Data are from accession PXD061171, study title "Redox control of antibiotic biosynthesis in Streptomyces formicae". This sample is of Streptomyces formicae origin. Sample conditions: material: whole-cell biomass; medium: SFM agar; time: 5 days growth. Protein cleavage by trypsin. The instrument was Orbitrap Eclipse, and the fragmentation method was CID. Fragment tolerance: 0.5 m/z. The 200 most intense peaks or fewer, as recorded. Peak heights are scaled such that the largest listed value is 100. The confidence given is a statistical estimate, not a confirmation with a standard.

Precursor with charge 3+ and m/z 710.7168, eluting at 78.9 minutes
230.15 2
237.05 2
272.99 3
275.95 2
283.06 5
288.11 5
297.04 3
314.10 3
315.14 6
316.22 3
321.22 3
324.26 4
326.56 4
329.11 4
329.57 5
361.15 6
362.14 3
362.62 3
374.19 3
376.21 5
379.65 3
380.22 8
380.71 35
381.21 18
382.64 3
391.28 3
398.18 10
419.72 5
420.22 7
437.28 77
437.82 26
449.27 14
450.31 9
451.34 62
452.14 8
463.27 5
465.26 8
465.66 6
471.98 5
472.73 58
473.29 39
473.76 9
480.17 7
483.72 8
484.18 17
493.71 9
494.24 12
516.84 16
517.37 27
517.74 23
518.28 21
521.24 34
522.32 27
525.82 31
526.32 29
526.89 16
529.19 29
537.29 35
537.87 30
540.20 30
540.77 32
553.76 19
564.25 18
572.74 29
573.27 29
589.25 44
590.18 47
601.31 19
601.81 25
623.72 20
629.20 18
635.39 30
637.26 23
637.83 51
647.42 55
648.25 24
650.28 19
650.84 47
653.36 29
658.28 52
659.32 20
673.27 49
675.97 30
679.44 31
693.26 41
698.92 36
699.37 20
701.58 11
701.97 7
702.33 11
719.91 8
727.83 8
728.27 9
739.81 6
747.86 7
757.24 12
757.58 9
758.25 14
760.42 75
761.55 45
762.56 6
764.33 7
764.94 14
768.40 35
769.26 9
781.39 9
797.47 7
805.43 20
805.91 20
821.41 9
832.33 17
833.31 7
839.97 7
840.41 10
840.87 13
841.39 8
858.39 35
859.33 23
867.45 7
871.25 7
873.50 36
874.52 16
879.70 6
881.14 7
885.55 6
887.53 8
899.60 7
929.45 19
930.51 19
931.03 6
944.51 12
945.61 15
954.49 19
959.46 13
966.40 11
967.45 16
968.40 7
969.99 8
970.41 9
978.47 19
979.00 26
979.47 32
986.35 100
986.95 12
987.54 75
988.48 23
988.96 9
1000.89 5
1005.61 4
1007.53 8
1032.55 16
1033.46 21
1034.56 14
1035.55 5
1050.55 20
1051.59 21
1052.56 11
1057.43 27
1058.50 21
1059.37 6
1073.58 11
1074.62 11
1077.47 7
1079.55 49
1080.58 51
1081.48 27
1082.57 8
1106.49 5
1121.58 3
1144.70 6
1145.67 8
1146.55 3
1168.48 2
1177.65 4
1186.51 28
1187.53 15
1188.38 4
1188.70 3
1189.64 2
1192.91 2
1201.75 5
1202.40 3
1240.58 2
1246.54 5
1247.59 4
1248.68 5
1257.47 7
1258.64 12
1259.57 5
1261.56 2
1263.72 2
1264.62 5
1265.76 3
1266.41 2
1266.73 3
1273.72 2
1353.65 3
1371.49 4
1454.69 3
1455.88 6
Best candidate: [TMTpro]-ASALLLAEAGATVHC[Carbamidomethyl]ADR - secure
PTMs: a TMTpro tag on the N-terminus and carbamidomethylation on C15 | Formula: C84[13C]7H153N25[15N]2O29S | Calculated monoisotopic mass: 2129.1224 Da | Precursor mass error: +2.9 ppm | Matched intensity: 25% | Protein: 3-oxoacyl-[acyl-carrier protein] reductase (KY5_5885c, A0A291QHI1) | Location: 25-42 | Protein's organism: Streptomyces formicae | Residues the ladder does not order: A3-L4, A16-D17
Ion assignments:
* 986.35 = y(9)
* 760.42 = b(5)
* 647.42 = b(4)
* 658.28 = y(5)
* 761.55 = b(5) 13C
* 873.50 = b(6)
* 858.39 = y(7)
* 521.24 = y(4)
* 529.19 = y(10)++
* 1186.51 = y(11)
* 1057.43 = y(10)
* 979.00 = b(17)++
* 648.25 = b(4) 13C
* 859.33 = y(7) 13C
* 1058.50 = y(10) 13C
* 659.32 = y(5) 13C
* 805.43 = b(14)++
* 929.45 = y(8)
* 601.31 = b(10)++
* 629.20 = y(12)++
* 874.52 = b(6) 13C
* 1187.53 = y(11) 13C
* 757.24 = y(6)
* 1073.58 = b(8)
* 840.41 = y(7)-H2O
* 493.71 = y(9)++
* 465.26 = y(8)++
* 1257.47 = y(12)
* 361.15 = y(3)
* 885.55 = b(15)++
* 1144.70 = b(9)
* 376.21 = b(1)
* 463.27 = b(2)
* 1201.75 = b(10)
* 1168.48 = y(11)-H2O